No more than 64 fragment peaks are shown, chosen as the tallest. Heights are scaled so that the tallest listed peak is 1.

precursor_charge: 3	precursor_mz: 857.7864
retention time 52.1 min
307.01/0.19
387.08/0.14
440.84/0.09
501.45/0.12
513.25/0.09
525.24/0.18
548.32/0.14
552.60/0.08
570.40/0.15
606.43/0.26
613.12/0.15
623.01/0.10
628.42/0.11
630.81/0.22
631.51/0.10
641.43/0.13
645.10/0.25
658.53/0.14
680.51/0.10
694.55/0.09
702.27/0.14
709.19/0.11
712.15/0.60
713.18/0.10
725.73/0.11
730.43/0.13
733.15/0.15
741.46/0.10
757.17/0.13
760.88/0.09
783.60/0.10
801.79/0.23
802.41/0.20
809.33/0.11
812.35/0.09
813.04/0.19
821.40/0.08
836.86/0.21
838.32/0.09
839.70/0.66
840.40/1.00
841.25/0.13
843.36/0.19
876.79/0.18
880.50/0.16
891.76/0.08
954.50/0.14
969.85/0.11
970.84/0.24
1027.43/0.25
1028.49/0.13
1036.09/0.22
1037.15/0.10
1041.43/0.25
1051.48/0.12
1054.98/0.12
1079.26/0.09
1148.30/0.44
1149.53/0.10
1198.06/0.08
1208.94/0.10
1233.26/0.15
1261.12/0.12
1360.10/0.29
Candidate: ADVEKDIYDVLVNQEPIENVIR
Assignment confidence: very strong
Mods: none; Monoisotopic mass: 2570.3228 Da; Intensity explained: 31%; Bond coverage: 7 of 21
Explained peaks: y3 or a4 (387.08) | b5-H2O or b9²⁺ (525.24) | y10²⁺ (606.43) | b11²⁺ (631.51) | y12²⁺ (712.15) | b14²⁺ (801.79) | y7 (840.40) | y7 isotope (841.25) | y15-H2O²⁺ (891.76) | b18²⁺ (1036.09) | y18²⁺ (1079.26) | b10 (1148.30)

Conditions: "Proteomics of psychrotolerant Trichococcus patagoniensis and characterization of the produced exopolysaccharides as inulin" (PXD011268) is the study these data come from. Material from Trichococcus patagoniensis was analysed. Sample details: strain: DSM 18806T; material: cells; treatment: growth at 30 °C; extract: French press lysate, in-gel tryptic digest; fraction: gel slice c. Proteins were cut into peptides with trypsin. Note that the data were acquired on LTQ Orbitrap with CID fragmentation. Fragments were measured at unit resolution, so match them within 0.5 m/z.